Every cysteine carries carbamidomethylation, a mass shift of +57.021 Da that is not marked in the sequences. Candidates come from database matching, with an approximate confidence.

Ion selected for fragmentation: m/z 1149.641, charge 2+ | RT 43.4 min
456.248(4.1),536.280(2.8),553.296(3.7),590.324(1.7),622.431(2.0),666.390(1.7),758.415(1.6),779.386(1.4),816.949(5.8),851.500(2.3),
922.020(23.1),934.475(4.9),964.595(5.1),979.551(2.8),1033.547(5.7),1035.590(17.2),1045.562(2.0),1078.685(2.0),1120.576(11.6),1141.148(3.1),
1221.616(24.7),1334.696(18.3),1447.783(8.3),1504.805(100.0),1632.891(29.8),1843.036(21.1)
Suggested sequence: IDLNPIKGLLTSVQDTASSVAR [firm, 99%]
Explained intensity: 97%
Bonds covered: 12 of 21
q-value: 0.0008
Neutral mass: 2297.267 Da
Residues the ladder does not order: I1-D2, L3-N4, Q14-T16, A17-R22
Peaks accounted for: 456.248 is b4, 536.280 is b5-NH3, 553.296 is b5, 590.324 is y6, 622.431 is PIKGLL internal, 666.390 is b6, 816.949 is y16++, 851.500 is b8, 922.020 is y18++, 934.475 is y9, 964.595 is b9, 1033.547 is y10, 1035.590 is y20++, 1120.576 is y11, 1141.148 is precursor-NH3++, 1221.616 is y12, 1334.696 is y13, 1447.783 is y14, 1504.805 is y15, 1632.891 is y16, 1843.036 is y18

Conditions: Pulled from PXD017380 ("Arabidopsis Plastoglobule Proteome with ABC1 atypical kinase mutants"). The sample under study is from Arabidopsis thaliana. The sample: strain: Col-0; time: 2.5 weeks growth; medium: soil, 16 hour photoperiod. The proteins underwent trypsin digestion. Instrument | Q Exactive.